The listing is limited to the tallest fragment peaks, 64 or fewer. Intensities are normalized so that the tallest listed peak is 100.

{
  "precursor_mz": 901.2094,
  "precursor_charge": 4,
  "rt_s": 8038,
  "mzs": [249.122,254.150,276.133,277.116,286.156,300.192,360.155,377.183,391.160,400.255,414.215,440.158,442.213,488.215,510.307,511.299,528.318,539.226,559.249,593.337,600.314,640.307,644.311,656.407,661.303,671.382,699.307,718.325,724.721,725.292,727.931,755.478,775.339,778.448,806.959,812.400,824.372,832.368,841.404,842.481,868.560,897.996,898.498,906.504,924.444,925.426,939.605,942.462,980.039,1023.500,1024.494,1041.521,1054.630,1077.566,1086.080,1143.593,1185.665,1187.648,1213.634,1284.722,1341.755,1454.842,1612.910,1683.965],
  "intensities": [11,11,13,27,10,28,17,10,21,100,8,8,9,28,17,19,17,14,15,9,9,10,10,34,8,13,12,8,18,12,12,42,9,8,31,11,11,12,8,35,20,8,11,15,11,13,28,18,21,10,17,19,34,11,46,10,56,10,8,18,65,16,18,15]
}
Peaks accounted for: 400.26 [y4], 528.32 [y5 +Q], 656.41 [y6 +K], 755.48 [y7 +V], 868.56 [y8 +I], 939.61 [y9 +A], 1054.63 [y10 +D], 1185.67 [y11 +M], 593.34 [y11^2+], 1284.72 [y12 +V], 1341.76 [y13 +G], 671.38 [y13^2+], 1454.84 [y14 +I], 727.93 [y14^2+], 778.45 [y15^2+ +T], 1612.91 [y16 +G], 806.96 [y16^2+], 842.48 [y17^2+ +A], 906.50 [y18^2+ +Q], 980.04 [y19^2+ +F], 1086.08 [y21^2+ +PD], 300.19 [b3 +TVV], 600.31 [b5 +WN], 1041.52 [b10], 898.00 [y18-17^2+], 1077.57 [y21-17^2+], 640.31 [b6-17], 924.44 [b9-18], 925.43 [b9-17], 1023.50 [b10-18], 1024.49 [b10-17], 249.12 [internal FE-28], 254.15 [internal PGV], 276.13 [internal FQ], 277.12 [internal FE], 286.16 [internal VW], 360.16 [internal PDF], 391.16 [internal FEN], 488.22 [internal FENP], 559.25 [internal PDFQA], 661.30 [internal PMGVFE], 898.50 [y18-17^2+ iso1]
Likeliest peptide: TVVWNGPMGVFENPDFQAGTIGVMDAIVKQPGVK
Confidence: 99%
Other contenders: none found
Mods: none
Formula: C163H253N41O47S2
Theoretical neutral mass: 3600.8109 Da
Precursor error: -0.7 ppm
Share of listed intensity explained: 78%
Backbone bonds with an ion: 20 of 33
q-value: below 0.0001
From protein: Phosphoglycerate kinase (pgk, Q8DVV2)
Position in protein: 316-349
Organism: Streptococcus mutans
Measured neutral mass: 3600.808 Da

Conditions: The biological material was derived from Streptococcus mutans serotype C. Sample details: material: cytoplasmic membrane; medium: Terleckyj defined medium; genotype: srtA deletion. Protein digestion was performed with trypsin. For these measurements the instrument was Q Exactive HF.